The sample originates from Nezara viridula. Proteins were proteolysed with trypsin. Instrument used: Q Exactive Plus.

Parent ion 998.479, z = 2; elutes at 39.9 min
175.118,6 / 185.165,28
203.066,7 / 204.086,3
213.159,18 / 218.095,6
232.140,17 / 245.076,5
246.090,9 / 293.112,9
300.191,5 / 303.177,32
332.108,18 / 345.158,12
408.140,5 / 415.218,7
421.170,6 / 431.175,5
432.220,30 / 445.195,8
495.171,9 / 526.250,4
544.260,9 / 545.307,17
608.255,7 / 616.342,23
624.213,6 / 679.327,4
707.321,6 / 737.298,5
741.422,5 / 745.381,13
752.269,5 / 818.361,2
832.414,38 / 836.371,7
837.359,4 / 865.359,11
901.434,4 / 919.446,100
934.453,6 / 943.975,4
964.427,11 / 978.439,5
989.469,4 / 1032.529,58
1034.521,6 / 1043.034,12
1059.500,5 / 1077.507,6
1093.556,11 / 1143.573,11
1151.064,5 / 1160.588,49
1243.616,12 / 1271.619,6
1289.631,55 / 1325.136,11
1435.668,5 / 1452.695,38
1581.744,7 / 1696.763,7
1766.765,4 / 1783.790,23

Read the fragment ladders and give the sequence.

The precursor is at m/z 998.479, its charge is 2+, and its neutral mass is 1994.943 Da.

y-ion series, C-terminus onward, starting at 19.018 (water plus a proton):
y1 175.118: +156.100 = R
y2 232.140: +57.022 = G
y3 303.177: +71.037 = A
y4 432.220: +129.043 = E
y5 545.307: +113.087 = L/I
y6 616.342: +71.035 = A
y7 745.381: +129.039 = E
y8 832.414: +87.033 = S
y9 919.446: +87.032 = S
y10 1032.529: +113.083 = L/I
y11 1160.588: +128.059 = Q
y12 1289.631: +129.043 = E
y13 1452.695: +163.064 = Y
y14 1581.744: +129.049 = E
y15 1696.763: +115.019 = D
y16 1783.790: +87.027 = S
From the last y ion up to MH+: 212.16 = a gap that may be L/I + V (this step gives no order)

We read the b series from the N-terminus, starting from a proton (1.007):
b2 213.159: +212.152 = a gap that may be L/I + V (this step gives no order)
b3 300.191: +87.032 = S
b4 415.218: +115.027 = D
b5 544.260: +129.042 = E
b6 707.321: +163.061 = Y
b7 836.371: +129.050 = E
b8 964.427: +128.056 = Q
b9 1077.507: +113.080 = L/I

So far the sequence reads [212.152 Da]SDEYEQLSSEALEAGR, with masses in place of the unread parts. Leu and Ile weigh the same, so both are written L.

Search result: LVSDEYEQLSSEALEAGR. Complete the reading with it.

- LV: calculated 212.152, observed 212.152
Whole peptide: calculated 1994.943 Da, measured 1994.943.

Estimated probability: 99%
Interpreted peaks: y1 (175.118); a2 (185.165); internal-SD (203.066); b2 (213.159); y2 (232.140); internal-DE (245.076); internal-EY (293.112); b3 (300.191); y3 (303.177); internal-SDE (332.108); internal-DEY (408.140); b4 (415.218); internal-YEQ (421.170); internal-VSDE (431.175); y4 (432.220); internal-SDEY (495.171); b5-H2O (526.250); b5 (544.260); y5 (545.307); y6 (616.342); a6 (679.327); b6 (707.321); y7 (745.381); b7-H2O (818.361); y8 (832.414); b7 (836.371); y9-H2O (901.434); y9 (919.446); b8 (964.427); prec-H2O^2 (989.469); y10 (1032.529); b9-H2O (1059.500); b9 (1077.507); y11 (1160.588); y12-H2O (1271.619); y12 (1289.631); y13-NH3 (1435.668); y13 (1452.695); y14 (1581.744); y15 (1696.763); y16-NH3 (1766.765); y16 (1783.790)